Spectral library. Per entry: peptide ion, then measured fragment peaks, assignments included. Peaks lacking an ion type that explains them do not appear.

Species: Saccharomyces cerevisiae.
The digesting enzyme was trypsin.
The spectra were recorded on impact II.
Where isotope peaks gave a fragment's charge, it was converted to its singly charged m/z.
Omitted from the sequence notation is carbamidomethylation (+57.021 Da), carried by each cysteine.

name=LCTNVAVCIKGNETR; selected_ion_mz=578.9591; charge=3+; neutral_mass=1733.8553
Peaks
246.127	155 "a2"
274.123	183 "b2"
276.165	385 "y2"
576.277	185 "y5"
687.335	181 "y6-NH3"
704.378	137 "y6"
977.480	115 "y8"
1147.590	551 "y10"
1246.665	126 "y11"
1360.694	437 "y12"
1461.750	999 "y13"
Confidence: 99%

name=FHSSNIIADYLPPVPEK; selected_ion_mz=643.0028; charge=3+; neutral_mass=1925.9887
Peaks
372.167	43 "b3"
373.209	106 "y3"
573.242	56 "b5"
648.365	32 "y6-H2O"
666.380	999 "y6"
779.461	33 "y7"
799.412	199 "b7"
870.442	48 "b8"
985.473	317 "b9"
1128.594	50 "y10"
1148.537	54 "b10"
1261.629	30 "b11"
Confidence: 99%